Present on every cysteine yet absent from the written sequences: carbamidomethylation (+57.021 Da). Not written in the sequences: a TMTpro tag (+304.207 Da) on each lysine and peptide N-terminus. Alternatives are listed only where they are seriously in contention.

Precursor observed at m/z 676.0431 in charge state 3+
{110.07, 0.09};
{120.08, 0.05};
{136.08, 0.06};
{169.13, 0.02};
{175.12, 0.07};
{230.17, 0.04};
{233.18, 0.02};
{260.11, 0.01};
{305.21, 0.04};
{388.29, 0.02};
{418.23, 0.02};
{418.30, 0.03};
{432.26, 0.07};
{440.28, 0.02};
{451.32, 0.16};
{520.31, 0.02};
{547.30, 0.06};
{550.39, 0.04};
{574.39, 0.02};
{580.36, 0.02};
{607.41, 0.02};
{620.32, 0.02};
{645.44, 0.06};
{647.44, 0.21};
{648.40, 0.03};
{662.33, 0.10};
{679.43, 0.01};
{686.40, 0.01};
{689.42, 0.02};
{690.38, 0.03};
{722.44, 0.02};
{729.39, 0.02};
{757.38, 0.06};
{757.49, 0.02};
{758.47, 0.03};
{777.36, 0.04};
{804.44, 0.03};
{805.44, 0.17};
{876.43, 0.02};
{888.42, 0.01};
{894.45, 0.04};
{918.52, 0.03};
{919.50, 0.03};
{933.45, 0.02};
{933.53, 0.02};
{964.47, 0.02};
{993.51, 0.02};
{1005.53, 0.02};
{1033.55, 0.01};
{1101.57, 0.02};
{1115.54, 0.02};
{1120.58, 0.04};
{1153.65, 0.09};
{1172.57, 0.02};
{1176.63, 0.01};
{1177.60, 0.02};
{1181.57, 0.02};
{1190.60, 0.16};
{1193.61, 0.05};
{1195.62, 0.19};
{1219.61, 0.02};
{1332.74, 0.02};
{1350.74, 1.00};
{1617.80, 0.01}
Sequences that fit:
1) GSAGVELN[Deamidated]SMQPVK, very strong
Formula: C75[13C]14H150N18[15N]4O28S | Bond coverage: 8 of 13 | Source protein: Solute carrier family 2, facilitated glucose transporter member 3 (Slc2a3, Q07647) | Protein positions: 474-487 | Species: Rattus norvegicus | Neutral mass: 2025.107 Da | Stretches of unproven order: G1-A3, G4-E6, M10-Q11
Peaks accounted for: 647.44 = y3 | 805.44 = b6 | 451.32 = y1 | 550.39 = y2 | 1120.58 = b9 | 305.21 = whole tag | 918.52 = b7 | 758.47 = y4-NH3 | 757.49 = y4-H2O | 520.31 = b3 | 260.11 = internal MQ | 1033.55 = b8

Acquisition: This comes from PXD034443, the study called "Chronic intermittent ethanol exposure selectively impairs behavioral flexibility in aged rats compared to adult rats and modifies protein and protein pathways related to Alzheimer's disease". Sample from Rattus norvegicus. Sample conditions: material: hippocampus; time: young adult (8 weeks old at start); tmt mix: ethanol gavage and water gavage rats; fraction: 22. Digestion was done with trypsin. Run on Q Exactive HF.